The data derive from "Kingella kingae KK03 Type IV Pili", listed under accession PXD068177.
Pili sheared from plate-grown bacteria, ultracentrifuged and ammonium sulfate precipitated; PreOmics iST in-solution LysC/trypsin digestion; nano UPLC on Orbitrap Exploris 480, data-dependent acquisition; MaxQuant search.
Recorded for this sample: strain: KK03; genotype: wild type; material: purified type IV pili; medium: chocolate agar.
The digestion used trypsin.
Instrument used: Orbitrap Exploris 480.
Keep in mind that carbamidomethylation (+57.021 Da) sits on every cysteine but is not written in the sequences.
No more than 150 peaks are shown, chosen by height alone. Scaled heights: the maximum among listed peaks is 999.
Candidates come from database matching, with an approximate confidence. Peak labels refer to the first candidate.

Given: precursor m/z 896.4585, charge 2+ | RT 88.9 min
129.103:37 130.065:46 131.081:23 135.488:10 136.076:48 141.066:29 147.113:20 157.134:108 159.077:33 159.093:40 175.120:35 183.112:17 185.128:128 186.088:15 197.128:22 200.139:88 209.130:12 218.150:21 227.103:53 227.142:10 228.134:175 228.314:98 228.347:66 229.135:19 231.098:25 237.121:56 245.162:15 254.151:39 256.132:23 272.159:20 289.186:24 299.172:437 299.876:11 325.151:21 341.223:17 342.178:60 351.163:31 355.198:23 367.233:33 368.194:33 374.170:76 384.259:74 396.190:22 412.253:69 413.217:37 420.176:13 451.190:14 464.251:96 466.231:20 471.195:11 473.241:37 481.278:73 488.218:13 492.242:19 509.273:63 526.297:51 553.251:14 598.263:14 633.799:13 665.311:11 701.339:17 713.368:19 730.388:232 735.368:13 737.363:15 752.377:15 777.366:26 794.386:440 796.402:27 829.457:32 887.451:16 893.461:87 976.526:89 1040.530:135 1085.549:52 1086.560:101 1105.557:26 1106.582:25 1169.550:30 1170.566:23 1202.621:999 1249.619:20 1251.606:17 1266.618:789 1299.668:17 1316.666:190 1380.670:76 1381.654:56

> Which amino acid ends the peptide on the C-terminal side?
Arginine, i.e. R.

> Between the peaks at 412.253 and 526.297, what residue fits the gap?
Delta = 114.044; match: asparagine (N) (residue mass 114.043).

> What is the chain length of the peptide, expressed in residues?
Number of residues: 15.

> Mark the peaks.
175.120: y1
451.190: y3
598.263: y4
794.386: y6
893.461: y7
1040.530: y8
1169.550: y9
1266.618: y10
1380.670: y11
185.128: b2
299.172: b3
412.253: b4
526.297: b5
730.388: y6-CH4SO
777.366: y6-NH3
829.457: y7-CH4SO
976.526: y8-CH4SO
1202.621: y10-CH4SO
1316.666: y11-CH4SO
509.273: b5-NH3
735.368: b7-NH3
157.134: a2
384.259: a4
887.451: precursor-H2O^2+
197.128: internal VP
200.139: internal LN-CO
227.103: internal PE
228.134: internal LN
342.178: internal NLN
374.170: internal PEF
473.241: internal PEFV
229.135: internal LN isotope

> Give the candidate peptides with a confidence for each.
ALNLNPEFVPVFM(ox)ER
Probability: 0.99
Competing matches: none in contention

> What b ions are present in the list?
b2, b3, b4 and b5.

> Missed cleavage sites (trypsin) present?
No.

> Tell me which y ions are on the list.
y1, y3, y4, y6, y7, y8, y9, y10 and y11.

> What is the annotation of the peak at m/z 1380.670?
The annotation at m/z 1380.670 is y11, which stands for the last 11 residues (NPEFVPVFMER), charge 1+.